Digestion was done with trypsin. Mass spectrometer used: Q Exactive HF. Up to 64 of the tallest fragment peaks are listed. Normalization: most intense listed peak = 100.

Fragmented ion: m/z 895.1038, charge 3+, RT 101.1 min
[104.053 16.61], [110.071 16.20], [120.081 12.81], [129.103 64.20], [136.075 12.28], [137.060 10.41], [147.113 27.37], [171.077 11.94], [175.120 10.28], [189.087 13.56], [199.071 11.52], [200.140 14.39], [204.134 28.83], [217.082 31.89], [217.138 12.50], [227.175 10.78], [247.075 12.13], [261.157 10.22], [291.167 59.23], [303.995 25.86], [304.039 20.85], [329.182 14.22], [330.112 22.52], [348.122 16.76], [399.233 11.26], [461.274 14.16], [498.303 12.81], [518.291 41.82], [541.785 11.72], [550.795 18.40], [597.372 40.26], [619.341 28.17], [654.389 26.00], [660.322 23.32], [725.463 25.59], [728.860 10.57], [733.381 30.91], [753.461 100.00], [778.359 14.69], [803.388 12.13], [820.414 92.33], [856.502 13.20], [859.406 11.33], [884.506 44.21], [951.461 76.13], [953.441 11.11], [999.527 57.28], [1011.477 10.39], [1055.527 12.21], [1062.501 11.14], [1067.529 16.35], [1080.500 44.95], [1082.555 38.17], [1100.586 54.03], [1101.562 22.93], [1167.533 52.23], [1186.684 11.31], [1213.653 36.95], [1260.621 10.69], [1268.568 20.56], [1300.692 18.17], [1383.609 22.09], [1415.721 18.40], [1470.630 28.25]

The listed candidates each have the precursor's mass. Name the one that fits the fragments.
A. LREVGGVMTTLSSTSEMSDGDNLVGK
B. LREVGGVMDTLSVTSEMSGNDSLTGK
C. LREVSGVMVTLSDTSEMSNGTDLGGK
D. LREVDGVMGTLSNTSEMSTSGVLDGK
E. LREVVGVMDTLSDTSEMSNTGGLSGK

It's E: LREVVGVMDTLSDTSEMSNTGGLSGK. Matched b and y ions stand at 4 for A, 4 for B, 5 for C, 4 for D and 26 for E.

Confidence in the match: 99%
Peak labels:
imm M	104.053
y1-H2O	129.103
y1	147.113
internal-TS-H2O	171.077
internal-TS	189.087
internal-DT-H2O	199.071
y2	204.134
internal-DT	217.082
internal-MD	247.075
y3	291.167
internal-TGGL	329.182
internal-MDT-H2O	330.112
internal-MDT	348.122
b3	399.233
y5	461.274
b4	498.303
y6	518.291
b10-H2O 2+	541.785
b10 2+	550.795
b5	597.372
y7	619.341
b6	654.389
a7	725.463
y8	733.381
b7	753.461
y9-NH3	803.388
y9	820.414
a8	856.502
b8	884.506
y10	951.461
b9	999.527
y11-H2O	1062.501
y11	1080.500
b10-H2O	1082.555
b10	1100.586
y12	1167.533
b11	1213.653
y13	1268.568
b12	1300.692
y14	1383.609
b13	1415.721
y15	1470.630